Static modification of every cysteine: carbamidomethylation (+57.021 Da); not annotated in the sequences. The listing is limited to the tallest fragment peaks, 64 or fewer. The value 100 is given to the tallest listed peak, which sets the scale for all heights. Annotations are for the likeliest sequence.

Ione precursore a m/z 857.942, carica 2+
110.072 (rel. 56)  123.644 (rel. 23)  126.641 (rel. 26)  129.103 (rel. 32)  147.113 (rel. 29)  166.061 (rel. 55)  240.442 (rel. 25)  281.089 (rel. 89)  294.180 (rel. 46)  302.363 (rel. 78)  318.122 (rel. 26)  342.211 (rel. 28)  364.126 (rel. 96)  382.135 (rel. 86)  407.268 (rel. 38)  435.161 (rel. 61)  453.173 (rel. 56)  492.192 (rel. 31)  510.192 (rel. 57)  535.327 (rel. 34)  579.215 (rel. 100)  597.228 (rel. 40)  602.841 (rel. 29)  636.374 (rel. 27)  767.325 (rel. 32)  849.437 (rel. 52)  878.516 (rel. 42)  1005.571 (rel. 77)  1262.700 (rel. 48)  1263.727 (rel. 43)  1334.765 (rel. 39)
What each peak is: 579.22 b6-H2O | 364.13 b3-H2O | 281.09 b2 | 382.14 b3 | 1005.57 y11 | 435.16 b4-H2O | 510.19 b5 | 453.17 b4 | 110.07 Imm-H | 166.06 b1 | 849.44 precursor-NH3++ | 1262.70 y14 | 294.18 y2 | 597.23 b6 | 407.27 y3 | 535.33 y5 | 129.10 y1-H2O | 767.33 b8 | 492.19 b5-H2O | 147.11 y1 | 636.37 y6
Assignment: (+27.99)-HDTAGSIGAGALTGALFK - 90%
Mods: formylation on the N-terminus
Elemental formula: C75H119N21O25
Backbone bonds with an ion: 13 of 17

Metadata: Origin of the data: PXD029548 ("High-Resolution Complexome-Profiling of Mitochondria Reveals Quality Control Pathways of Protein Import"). Organism of origin: Saccharomyces cerevisiae. Sample conditions: material: isolated mitochondria; extract: digitonin-solubilised protein complexes, blue native gel slice; fraction: gel slice 113. Proteins were digested with trypsin. The instrument in this experiment was Orbitrap Exploris 480.